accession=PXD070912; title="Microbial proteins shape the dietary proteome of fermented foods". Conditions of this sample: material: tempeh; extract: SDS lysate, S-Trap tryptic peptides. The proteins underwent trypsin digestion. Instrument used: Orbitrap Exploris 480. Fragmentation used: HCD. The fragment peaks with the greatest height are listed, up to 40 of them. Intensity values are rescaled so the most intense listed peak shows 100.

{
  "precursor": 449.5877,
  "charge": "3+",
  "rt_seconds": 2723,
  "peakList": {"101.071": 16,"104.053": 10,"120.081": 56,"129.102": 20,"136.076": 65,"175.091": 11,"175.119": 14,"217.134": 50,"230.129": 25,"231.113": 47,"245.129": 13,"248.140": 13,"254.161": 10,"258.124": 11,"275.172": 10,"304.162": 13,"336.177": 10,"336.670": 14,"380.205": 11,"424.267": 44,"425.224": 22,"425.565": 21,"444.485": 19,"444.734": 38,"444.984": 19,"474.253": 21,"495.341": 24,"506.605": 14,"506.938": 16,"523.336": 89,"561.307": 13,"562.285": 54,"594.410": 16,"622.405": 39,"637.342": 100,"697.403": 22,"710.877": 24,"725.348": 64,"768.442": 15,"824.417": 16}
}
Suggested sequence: RGPLVVYGTEGAK
Conf.: 0.90
Modified residues: none; Matched intensity: 41%; Order not shown by the fragments: R1-L4, G8-E10, G11-K13
Marked peaks: 523.34 (b5); 136.08 (immonium Y); 725.35 (y7); 562.29 (y6); 424.27 (b4); 622.41 (b6); 495.34 (a5); 129.10 (y1-18); 824.42 (y8); 594.41 (a6); 768.44 (b7-17); 275.17 (y3)